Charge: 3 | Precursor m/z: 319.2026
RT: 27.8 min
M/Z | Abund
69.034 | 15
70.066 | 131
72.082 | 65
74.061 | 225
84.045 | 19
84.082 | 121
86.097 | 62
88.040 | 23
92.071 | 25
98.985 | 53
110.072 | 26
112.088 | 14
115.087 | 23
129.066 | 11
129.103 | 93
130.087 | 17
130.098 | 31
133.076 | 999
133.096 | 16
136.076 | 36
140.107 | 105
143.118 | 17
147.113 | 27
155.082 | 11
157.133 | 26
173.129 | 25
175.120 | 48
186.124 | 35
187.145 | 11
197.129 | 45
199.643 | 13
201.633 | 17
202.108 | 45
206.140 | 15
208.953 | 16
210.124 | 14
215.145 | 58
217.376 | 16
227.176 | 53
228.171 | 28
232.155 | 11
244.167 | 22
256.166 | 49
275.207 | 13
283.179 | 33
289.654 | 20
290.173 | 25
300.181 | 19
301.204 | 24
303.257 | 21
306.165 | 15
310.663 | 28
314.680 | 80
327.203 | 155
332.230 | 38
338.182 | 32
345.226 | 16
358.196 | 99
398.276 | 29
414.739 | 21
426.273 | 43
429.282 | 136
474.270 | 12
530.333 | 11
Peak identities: 147.113 [y1], 74.061 [y1²⁺], 275.207 [y2], 332.230 [y3], 429.282 [y4], 215.145 [y4²⁺], 530.333 [y5], 256.166 [b2], 327.203 [b3], 426.273 [b4], 129.103 [y1-H2O], 130.087 [y1-NH3], 157.133 [a1], 228.171 [a2], 398.276 [a4], 283.179 [PGK internal], 70.066 [imm(P)], 72.082 [imm(V)], 84.082 [imm(K-NH3)]
First choice: K[Propionyl]AAVTPGKK
How sure: 0.90
Modifications: propionylation on K1; Molecular formula: C43H78N12O12; Mass error: -0.3 ppm; Matched intensity: 36%; Cleavages seen: 7 of 8; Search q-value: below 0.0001; Organism: Homo sapiens; Precursor neutral mass: 954.586 Da

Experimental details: The specimen is from Homo sapiens. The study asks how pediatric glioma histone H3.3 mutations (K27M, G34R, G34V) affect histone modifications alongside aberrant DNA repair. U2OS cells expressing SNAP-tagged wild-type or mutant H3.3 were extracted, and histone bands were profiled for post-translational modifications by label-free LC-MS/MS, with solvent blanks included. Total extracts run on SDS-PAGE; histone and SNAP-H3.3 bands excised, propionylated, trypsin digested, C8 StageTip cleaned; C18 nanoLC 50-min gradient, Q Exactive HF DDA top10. Sample conditions: strain: U2OS; material: cells (histone gel bands from total extract). Enzymatic digestion was performed using trypsin. Fragmentation was carried out by HCD, with Q Exactive HF as the instrument.